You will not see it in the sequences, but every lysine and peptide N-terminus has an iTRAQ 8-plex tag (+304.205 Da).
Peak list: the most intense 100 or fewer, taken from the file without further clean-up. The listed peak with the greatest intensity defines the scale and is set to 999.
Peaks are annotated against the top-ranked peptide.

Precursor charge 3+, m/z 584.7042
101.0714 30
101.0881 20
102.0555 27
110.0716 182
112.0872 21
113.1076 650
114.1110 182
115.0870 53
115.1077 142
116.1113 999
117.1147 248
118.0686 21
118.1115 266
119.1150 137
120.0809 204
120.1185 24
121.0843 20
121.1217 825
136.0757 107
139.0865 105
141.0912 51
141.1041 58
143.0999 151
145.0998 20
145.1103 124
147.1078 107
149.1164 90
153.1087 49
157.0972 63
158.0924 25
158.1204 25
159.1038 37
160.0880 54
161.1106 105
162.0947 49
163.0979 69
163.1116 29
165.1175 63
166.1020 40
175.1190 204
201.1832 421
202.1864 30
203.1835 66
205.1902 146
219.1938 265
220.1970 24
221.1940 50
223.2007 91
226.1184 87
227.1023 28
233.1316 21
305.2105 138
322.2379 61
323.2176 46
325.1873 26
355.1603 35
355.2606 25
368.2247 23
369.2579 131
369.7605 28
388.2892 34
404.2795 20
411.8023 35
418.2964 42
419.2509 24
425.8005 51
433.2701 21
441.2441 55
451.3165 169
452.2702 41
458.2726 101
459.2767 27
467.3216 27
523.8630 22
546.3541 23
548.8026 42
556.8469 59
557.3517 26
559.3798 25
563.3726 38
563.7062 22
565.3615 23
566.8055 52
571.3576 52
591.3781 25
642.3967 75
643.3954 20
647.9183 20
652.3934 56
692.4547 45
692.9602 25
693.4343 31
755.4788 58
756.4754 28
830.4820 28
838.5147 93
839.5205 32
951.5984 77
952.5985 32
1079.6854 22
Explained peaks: y1+ +R = 175.1190 | y4+ +PSV = 458.2726 | y5+ +L = 571.3576 | y6+ +A = 642.3967 | y7+ +L = 755.4788 | b1++ +K = 369.2579 | b2++ +I = 425.8005 | b5++ +M[Oxidation]LA = 591.3781 | b6++ +L = 647.9183 | y1-NH3+ = 158.0924 | y4-NH3+ = 441.2441 | y8-CH4SO+ = 838.5147 | y9-CH4SO+ = 951.5984 | precursor-CH4SO+++ = 563.3726 | immonium R-NH3 = 112.0872 | intact tag = 305.2105 | tag reporter = 113.1076 | tag reporter = 114.1110 | tag reporter = 115.1077 | tag reporter = 116.1113 | tag reporter = 117.1147 | tag reporter = 118.1115 | tag reporter = 119.1150 | tag reporter = 120.1185 | tag reporter = 121.1217 | b1++ isotope = 369.7605 | y4+ isotope = 459.2767 | precursor-CH4SO+++ isotope = 563.7062 | y6+ isotope = 643.3954 | y7+ isotope = 756.4754 | y8-CH4SO+ isotope = 839.5205 | y9-CH4SO+ isotope = 952.5985
Ranking: {"KIM[Oxidation]LALPSVR": 0.99}
Modified residues: oxidation on M3; Molecular formula: C65[13C]14H142N20[15N]2O19S; Explained intensity: 53%; Bonds covered: 7 of 9; Protein match: Protein phosphatase 1 regulatory subunit 7 (A0A3Q1GTM3); Protein positions: 327-336; Stretches of unproven order: P7-V9

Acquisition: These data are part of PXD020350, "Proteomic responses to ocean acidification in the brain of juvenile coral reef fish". Taxonomy: Acanthochromis polyacanthus. Recorded for this sample: material: whole brain; time: juvenile, 5 weeks old; extract: protein, tryptic peptides, SCX fractionated; mixed channels: control and elevated CO2 (short-term, long-term, inter-generational) for sensitive and tolerant parental phenotypes. The digest was prepared with trypsin. MS/MS acquired on Q Exactive HF.